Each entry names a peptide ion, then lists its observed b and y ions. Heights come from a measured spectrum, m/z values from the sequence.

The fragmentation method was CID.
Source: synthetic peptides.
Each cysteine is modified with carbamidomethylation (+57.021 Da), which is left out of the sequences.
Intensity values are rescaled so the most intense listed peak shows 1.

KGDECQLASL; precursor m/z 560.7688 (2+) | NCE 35
186.124;0.01 b2
219.134;0.45 y2
290.171;0.08 y3
295.616;0.01 b5 2+
301.151;0.01 b3
359.645;0.01 b6 2+
403.255;0.04 y4
416.187;0.04 b7 2+
430.193;0.04 b4
451.705;0.19 b8 2+
495.221;0.92 b9 2+
531.314;0.02 y5
590.224;0.04 b5
691.344;0.02 y6
718.282;0.09 b6
820.387;0.01 y7
831.367;0.29 b7
902.404;1.00 b8
935.414;0.01 y8
989.436;0.21 b9
992.435;0.01 y9

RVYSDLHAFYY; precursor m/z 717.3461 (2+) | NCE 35
256.177;0.01 b2
311.153;0.04 b5 2+
345.145;0.09 y2
367.695;0.01 b6 2+
407.200;0.01 y6 2+
419.240;0.01 b3
436.225;0.38 b7 2+
471.743;0.87 b8 2+
492.213;0.02 y3
506.272;0.01 b4
508.230;0.01 y8 2+
545.277;1.00 b9 2+
563.250;0.02 y4
589.761;0.01 y9 2+
621.299;0.31 b5
626.809;0.86 b10 2+
639.295;0.01 y10 2+
700.309;0.04 y5
734.383;0.16 b6
813.393;0.09 y6
871.442;0.18 b7
928.420;0.01 y7
942.479;0.19 b8
1015.452;0.01 y8
1089.548;0.09 b9
1178.515;0.01 y9
1252.611;0.01 b10
1277.584;0.01 y10

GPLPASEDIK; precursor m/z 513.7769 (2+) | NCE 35
147.113;0.01 y1
155.081;0.07 b2
260.197;0.12 y2
268.166;0.24 b3
365.218;0.01 b4
375.224;0.01 y3
380.198;0.14 y7 2+
436.255;0.02 b5
436.740;0.13 y8 2+
485.266;0.02 y9 2+
523.287;0.01 b6
591.298;0.02 y5
652.330;0.01 b7
662.336;0.03 y6
759.388;1.00 y7
767.357;0.18 b8
872.472;0.05 y8
880.441;0.02 b9

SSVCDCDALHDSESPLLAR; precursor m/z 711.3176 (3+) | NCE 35
246.156;0.01 y2
274.140;0.01 b3
285.192;0.02 y5 2+
328.708;0.01 y6 2+
359.240;0.01 y3
393.229;0.01 y7 2+
434.170;0.02 b4
436.745;0.01 y8 2+
472.324;0.01 y4
494.259;0.01 y9 2+
549.197;0.03 b5
562.788;0.08 y10 2+
569.377;0.11 y5
573.221;0.01 b10 2+
619.330;0.03 y11 2+
630.735;0.02 b11 2+
654.849;0.11 y12 2+
656.409;0.12 y6
674.251;0.02 b12 2+
738.772;0.04 b13 2+
782.288;0.05 b14 2+
785.452;0.04 y7
792.378;0.17 y14 2+
824.255;0.02 b7
830.814;0.01 b15 2+
849.891;0.46 y15 2+
872.484;0.05 y8
887.356;0.01 b16 2+
895.292;0.01 b8
929.907;1.00 y16 2+
979.417;0.23 b18 2+
979.441;0.23 y17 2+
987.511;0.05 y9
1008.376;0.01 b9
1022.957;0.01 y18 2+
1124.569;0.01 y10
1145.435;0.01 b10
1237.654;0.01 y11
1260.462;0.01 b11
1308.691;0.01 y12
1347.494;0.01 b12
1423.718;0.01 y13
1476.537;0.01 b13
1563.569;0.01 b14
1583.748;0.01 y14

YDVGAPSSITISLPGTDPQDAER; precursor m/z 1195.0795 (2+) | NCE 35
375.199;0.02 y3
378.166;0.01 b3
435.187;0.01 b4
490.226;0.01 y4
506.225;0.01 b5
603.277;0.01 b6
618.284;0.01 y5
643.305;0.01 y12 2+
690.309;0.01 b7
715.337;0.25 y6
750.370;0.01 y14 2+
777.341;0.02 b8
830.364;0.05 y7
850.429;0.01 y16 2+
890.425;0.05 b9
931.412;0.02 y8
942.471;0.37 y18 2+
977.989;0.03 y19 2+
988.433;0.05 y9
991.473;0.04 b10
1006.500;0.04 y20 2+
1085.486;1.00 y10
1104.557;0.12 b11
1113.548;0.01 y22 2+
1198.570;0.01 y11
1285.602;0.39 y12
1304.673;0.20 b13
1398.686;0.07 y13
1401.726;0.01 b14
1458.747;0.01 b15
1499.734;0.19 y14
1559.795;0.02 b16
1612.818;0.03 y15
1674.822;0.07 b17
1699.850;0.02 y16
1771.875;0.01 b18
1786.882;0.01 y17
1883.935;0.08 y18
1899.933;0.01 b19
1954.972;0.01 y19

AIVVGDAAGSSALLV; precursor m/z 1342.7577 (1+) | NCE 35
383.265;0.01 b4
415.292;0.01 y4
440.287;0.01 b5
555.314;0.01 b6
626.351;0.01 b7
646.377;0.01 y7
697.388;0.05 b8
717.414;0.02 y8
754.409;0.04 b9
788.451;0.01 y9
841.441;0.08 b10
903.478;0.01 y10
928.473;0.06 b11
960.500;0.03 y11
999.511;0.10 b12
1059.568;0.02 y12
1112.595;0.61 b13
1158.636;0.02 y13
1225.679;1.00 b14
1271.721;0.01 y14

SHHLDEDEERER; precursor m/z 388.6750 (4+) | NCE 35
113.053;0.01 b2 2+
121.391;0.01 b3 3+
154.092;0.01 y3 3+
159.085;0.01 b4 3+
175.119;0.08 y1
181.582;0.03 b3 2+
197.107;0.01 y4 3+
197.428;0.01 b5 3+
225.098;0.10 b2
230.635;0.12 y3 2+
238.124;0.02 b4 2+
240.121;0.01 y5 3+
240.442;0.01 b6 3+
278.463;0.03 y6 3+
295.156;1.00 y4 2+
295.638;0.72 b5 2+
304.162;0.04 y2
321.477;0.01 y7 3+
359.678;0.33 y5 2+
359.820;0.33 y8 3+
360.159;0.33 b6 2+
362.157;0.28 b3
417.191;0.16 y6 2+
417.672;0.47 b7 2+
443.201;0.27 y10 3+
460.263;0.11 y3
475.241;0.04 b4
481.712;0.88 y7 2+
482.194;0.88 b8 2+
488.887;0.34 y11 3+
539.226;0.82 y8 2+
546.715;0.01 b9 2+
589.305;0.01 y4
590.268;0.05 b5
595.768;0.12 y9 2+
624.766;0.01 b10 2+
664.297;0.03 y10 2+
689.287;0.01 b11 2+
718.348;0.01 y5
719.311;0.02 b6
732.827;0.01 y11 2+
833.375;0.01 y6
834.338;0.04 b7
963.380;0.01 b8

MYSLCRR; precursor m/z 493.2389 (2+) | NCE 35
175.119;0.78 y1
295.111;0.65 b2
302.671;0.23 y4 2+
331.220;0.15 y2
346.187;0.82 y5 2+
382.143;0.55 b3
406.183;0.04 b6 2+
427.719;0.89 y6 2+
495.227;0.01 b4
604.335;0.10 y4
655.258;0.03 b5
691.367;0.34 y5
811.359;1.00 b6
854.430;0.07 y6

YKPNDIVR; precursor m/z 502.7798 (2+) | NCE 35
175.119;0.01 y1
252.134;0.01 b4 2+
274.187;0.01 y2
292.166;0.21 b2
357.201;0.03 y6 2+
366.190;0.01 b6 2+
387.271;0.03 y3
389.218;0.01 b3
415.724;0.01 b7 2+
421.248;0.02 y7 2+
616.341;0.01 y5
618.288;0.02 b5
713.394;1.00 y6
731.372;0.01 b6
830.441;0.01 b7
841.489;0.01 y7

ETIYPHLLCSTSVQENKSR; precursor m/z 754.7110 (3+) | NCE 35
231.098;0.01 b2
252.648;0.01 y4 2+
262.151;0.01 y2
317.169;0.01 y5 2+
344.182;0.02 b3
371.182;0.01 b6 2+
381.199;0.01 y6 2+
390.246;0.01 y3
430.733;0.01 y7 2+
474.249;0.01 y8 2+
484.266;0.01 b8 2+
504.289;0.02 y4
507.245;0.01 b4
564.281;0.01 b9 2+
568.289;0.02 y10 2+
604.298;0.01 b5
633.331;0.04 y5
648.304;0.03 y11 2+
658.321;0.01 b11 2+
701.837;0.05 b12 2+
704.846;0.11 y12 2+
741.357;0.02 b6
761.388;0.08 y13 2+
761.390;0.08 y6
815.401;0.01 b14 2+
829.918;0.09 y14 2+
854.441;0.01 b7
860.458;0.02 y7
878.444;1.00 y15 2+
936.943;0.01 b16 2+
947.490;0.02 y8
959.976;0.22 y16 2+
967.525;0.01 b8
1000.991;0.01 b17 2+
1016.518;0.09 y17 2+
1044.507;0.01 b18 2+
1048.538;0.01 y9
1067.042;0.01 y18 2+
1127.555;0.01 b9
1135.570;0.01 y10
1214.587;0.01 b10
1295.601;0.01 y11
1315.635;0.01 b11
1408.685;0.01 y12
1501.736;0.01 b13
1521.769;0.01 y13
1629.794;0.01 b14

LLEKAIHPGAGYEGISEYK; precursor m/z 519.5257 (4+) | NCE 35
147.113;0.01 y1
155.592;0.01 y2 2+
220.113;0.01 y3 2+
227.175;0.01 b2
263.629;0.07 y4 2+
269.169;0.01 b7 3+
278.179;0.01 b5 2+
301.520;0.01 b8 3+
310.176;0.10 y2
320.171;0.04 y5 2+
320.527;0.04 b9 3+
344.206;0.01 b10 3+
348.682;0.09 y6 2+
356.218;0.01 b3
363.213;0.01 b11 3+
403.250;0.01 b7 2+
413.203;0.02 y7 2+
417.568;0.01 b12 3+
439.219;0.05 y3
451.777;0.05 b8 2+
460.582;0.31 b13 3+
480.287;0.20 b9 2+
484.313;0.01 b4
494.735;0.01 y8 2+
507.584;0.01 y14 3+
526.251;0.43 y4
531.263;0.01 y15 3+
544.317;0.04 b11 2+
546.295;0.07 b16 3+
555.350;0.01 b5
587.275;0.01 y11 2+
589.309;0.01 b17 3+
616.976;0.01 y17 3+
625.848;0.19 b12 2+
635.801;0.01 y12 2+
639.335;0.05 y5
643.663;0.01 b18 3+
654.670;0.01 y18 3+
668.434;0.01 b6
690.370;0.27 b13 2+
696.356;0.16 y6
704.331;0.01 y13 2+
718.880;1.00 b14 2+
775.422;0.11 b15 2+
796.391;0.01 y15 2+
805.493;0.01 b7
818.938;0.01 b16 2+
825.399;0.01 y7
860.439;0.01 y16 2+
883.460;0.01 b17 2+
902.546;0.01 b8
964.991;0.01 b18 2+
1045.484;0.01 y9

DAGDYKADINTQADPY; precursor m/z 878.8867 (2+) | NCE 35
279.134;0.31 y2
359.120;0.03 b4
394.161;0.11 y3
465.198;0.03 y4
475.217;0.01 b9 2+
522.183;0.05 b5
532.238;0.01 b10 2+
593.257;0.07 y5
618.299;0.01 y11 2+
646.791;0.05 b12 2+
650.278;0.04 b6
682.310;0.03 b13 2+
694.304;0.09 y6
699.830;0.03 y12 2+
721.315;0.07 b7
739.823;0.13 b14 2+
757.344;0.02 y13 2+
785.855;0.12 y14 2+
788.350;0.29 b15 2+
808.347;0.20 y7
821.373;0.03 y15 2+
836.342;0.11 b8
921.431;0.05 y8
949.426;0.35 b9
1036.458;0.03 y9
1063.469;0.12 b10
1107.495;0.05 y10
1164.517;0.09 b11
1235.590;0.04 y11
1292.575;0.17 b12
1363.612;0.25 b13
1398.654;0.03 y12
1478.639;1.00 b14
1513.681;0.01 y13

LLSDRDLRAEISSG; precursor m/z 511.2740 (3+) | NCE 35
163.071;0.05 y2
227.175;0.03 b2
250.103;0.02 y3
293.171;0.01 b5 2+
314.207;0.01 b3
360.188;0.01 y7 2+
363.187;0.01 y4
407.227;0.01 b7 2+
416.730;0.01 y8 2+
429.234;0.01 b4
474.243;0.08 y9 2+
485.277;0.01 b8 2+
492.230;0.04 y5
520.796;0.01 b9 2+
552.294;0.01 y10 2+
563.267;0.01 y6
585.317;0.07 b10 2+
585.336;0.07 b5
609.807;0.01 y11 2+
641.859;0.35 b11 2+
653.323;0.17 y12 2+
685.375;1.00 b12 2+
700.362;0.05 b6
709.865;0.02 y13 2+
728.891;0.49 b13 2+
813.446;0.01 b7
832.452;0.01 y8